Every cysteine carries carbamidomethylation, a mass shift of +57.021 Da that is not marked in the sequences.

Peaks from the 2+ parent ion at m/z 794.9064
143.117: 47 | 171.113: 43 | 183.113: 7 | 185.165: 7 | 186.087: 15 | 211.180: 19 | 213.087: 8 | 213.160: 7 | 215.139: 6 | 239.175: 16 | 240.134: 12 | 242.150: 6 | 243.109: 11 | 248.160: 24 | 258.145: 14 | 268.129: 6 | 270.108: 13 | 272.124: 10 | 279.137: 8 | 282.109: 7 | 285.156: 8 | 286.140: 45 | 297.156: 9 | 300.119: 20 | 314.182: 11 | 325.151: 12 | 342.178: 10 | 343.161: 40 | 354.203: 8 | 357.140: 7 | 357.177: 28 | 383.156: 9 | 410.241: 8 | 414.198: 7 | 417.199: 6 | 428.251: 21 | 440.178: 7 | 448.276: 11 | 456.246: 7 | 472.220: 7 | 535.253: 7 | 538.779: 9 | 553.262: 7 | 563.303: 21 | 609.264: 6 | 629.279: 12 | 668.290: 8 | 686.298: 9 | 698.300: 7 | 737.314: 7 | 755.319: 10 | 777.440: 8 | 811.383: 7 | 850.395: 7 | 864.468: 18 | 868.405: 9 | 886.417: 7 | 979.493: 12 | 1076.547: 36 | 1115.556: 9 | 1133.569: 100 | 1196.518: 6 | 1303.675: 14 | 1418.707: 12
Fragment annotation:
248.16: y2
448.28: y4
563.30: y5
777.44: y7
864.47: y8
979.49: y9
1076.55: y10
538.78: y10²⁺
1133.57: y11
1303.68: y13
1418.71: y14
171.11: b2
286.14: b3
343.16: b4
456.25: b5
1115.56: y11-H2O
268.13: b3-H2O
325.15: b4-H2O
143.12: a2
258.15: a3
428.25: a5
213.09: internal-PD
215.14: internal-TI
270.11: internal-GPD
272.12: internal-VDG
282.11: internal-PDS-H2O
300.12: internal-PDS
357.14: internal-GPDS
417.20: internal-DSTI
629.28: internal-PDSTID
Putative peptide: AVDGLGPDSTIDSIKT
Certainty: 99%
Mods: none
Molecular formula: C67H113N17O27
Calculated mass: 1587.7992 Da
Error: -0.6 ppm
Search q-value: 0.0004
Cleavage: one end was not made by the enzyme

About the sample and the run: The biological source of the sample is Caenorhabditis elegans. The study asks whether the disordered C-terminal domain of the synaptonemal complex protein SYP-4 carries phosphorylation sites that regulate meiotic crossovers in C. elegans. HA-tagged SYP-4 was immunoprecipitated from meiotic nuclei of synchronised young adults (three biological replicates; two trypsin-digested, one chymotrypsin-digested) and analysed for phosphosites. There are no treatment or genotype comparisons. Sample details: strain: syp-4::ha(ie29); gfp::cosa-1(meIs8); genotype: HA-tagged SYP-4, GFP-tagged COSA-1; material: meiotic nuclei from germline; time: young adult (48 hours after L1); medium: peptone-enriched nematode growth medium with E. coli OP50; treatment: bait: anti-HA antibody (SYP-4::HA); extract: anti-HA immunoprecipitation, in-gel digestion. The proteins underwent chymotrypsin digestion.